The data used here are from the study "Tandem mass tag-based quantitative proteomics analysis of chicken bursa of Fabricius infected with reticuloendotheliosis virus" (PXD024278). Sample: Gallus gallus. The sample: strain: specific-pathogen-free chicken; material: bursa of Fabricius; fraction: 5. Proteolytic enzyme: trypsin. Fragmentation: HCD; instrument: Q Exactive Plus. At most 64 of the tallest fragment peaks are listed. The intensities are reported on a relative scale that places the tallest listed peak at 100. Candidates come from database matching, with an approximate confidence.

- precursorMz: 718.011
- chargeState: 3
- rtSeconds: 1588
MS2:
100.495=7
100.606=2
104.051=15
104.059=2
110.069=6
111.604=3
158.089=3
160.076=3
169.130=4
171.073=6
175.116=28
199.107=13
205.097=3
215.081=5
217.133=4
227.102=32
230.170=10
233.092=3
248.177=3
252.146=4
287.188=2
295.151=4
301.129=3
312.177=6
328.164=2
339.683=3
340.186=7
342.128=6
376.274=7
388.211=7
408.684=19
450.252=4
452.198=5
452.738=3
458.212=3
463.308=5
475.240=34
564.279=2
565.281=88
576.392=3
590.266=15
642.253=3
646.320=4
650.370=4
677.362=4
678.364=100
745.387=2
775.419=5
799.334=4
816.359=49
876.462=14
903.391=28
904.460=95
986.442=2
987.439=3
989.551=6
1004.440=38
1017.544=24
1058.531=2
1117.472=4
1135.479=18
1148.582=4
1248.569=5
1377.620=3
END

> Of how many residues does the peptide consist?
16 residues.

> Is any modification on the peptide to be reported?
Yes, the peptide has a TMT 6/10/11-plex tag on the N-terminus.

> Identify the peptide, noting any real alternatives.
[+229.1629]-GYDLPELMTSPEDYHR
Chance of being right: 0.99

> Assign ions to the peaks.
175.116 -> y1 | 312.177 -> y2 | 475.240 -> y3 | 590.266 -> y4 | 816.359 -> y6 | 408.684 -> y6++ | 903.391 -> y7 | 452.198 -> y7++ | 1004.440 -> y8 | 1135.479 -> y9 | 1248.569 -> y10 | 287.188 -> b1 | 450.252 -> b2 | 565.281 -> b3 | 678.364 -> b4 | 775.419 -> b5 | 904.460 -> b6 | 1017.544 -> b7 | 1148.582 -> b8 | 158.089 -> y1-NH3 | 295.151 -> y2-NH3 | 458.212 -> y3-NH3 | 799.334 -> y6-NH3 | 1117.472 -> y9-H2O | 650.370 -> a4 | 876.462 -> a6 | 989.551 -> a7 | 199.107 -> int PE-CO | 227.102 -> int PE | 301.129 -> int YH | 340.186 -> int LPE | 342.128 -> int PED | 642.253 -> int PEDYH | 104.051 -> Imm-M | 110.069 -> Imm-H | 230.170 -> whole tag

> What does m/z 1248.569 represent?
Peak at m/z 1248.569, assigned y10: the last 10 residues (LMTSPEDYHR), charge 1+.